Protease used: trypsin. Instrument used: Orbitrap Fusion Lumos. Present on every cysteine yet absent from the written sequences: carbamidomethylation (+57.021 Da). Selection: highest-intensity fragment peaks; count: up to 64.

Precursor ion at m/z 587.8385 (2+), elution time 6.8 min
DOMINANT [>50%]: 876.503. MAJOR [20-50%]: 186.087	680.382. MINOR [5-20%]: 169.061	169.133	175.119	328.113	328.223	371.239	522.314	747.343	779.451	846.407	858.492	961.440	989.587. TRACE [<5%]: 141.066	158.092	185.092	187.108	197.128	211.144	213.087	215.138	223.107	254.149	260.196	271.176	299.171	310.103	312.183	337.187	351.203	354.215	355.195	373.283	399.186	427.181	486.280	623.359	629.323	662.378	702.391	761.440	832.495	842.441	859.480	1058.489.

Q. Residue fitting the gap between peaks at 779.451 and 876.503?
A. It works out to 97.052, which fits proline (P) (residue mass 97.053).

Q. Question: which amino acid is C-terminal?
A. Arginine, R.

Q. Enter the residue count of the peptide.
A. Peptide length = 11 residues.

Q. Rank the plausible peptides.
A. ANLPVGTPIHR
Probability correct: 0.99

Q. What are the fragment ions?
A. 158.092 -> a2, 169.061 -> b2-NH3, 169.133 -> internal-PV-CO, 175.119 -> y1, 186.087 -> b2, 197.128 -> internal-PV, 211.144 -> internal-LP, 254.149 -> internal-PVG, 271.176 -> a3, 299.171 -> b3, 355.195 -> internal-PVGT, 522.314 -> y4, 623.359 -> y5, 662.378 -> y6-H2O, 680.382 -> y6, 761.440 -> y7-H2O, 779.451 -> y7, 858.492 -> y8-H2O, 859.480 -> y8-NH3, 876.503 -> y8, 989.587 -> y9

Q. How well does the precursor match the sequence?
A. Theoretical m/z = 587.8382, thus error = +0.5 ppm.

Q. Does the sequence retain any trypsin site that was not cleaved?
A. None.

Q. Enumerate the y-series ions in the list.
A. y1, y4, y5, y6, y7, y8 and y9.

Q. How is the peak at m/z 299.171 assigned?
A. The ion observed at m/z 299.171 is b3. It represents the first 3 residues (ANL), charge 1+.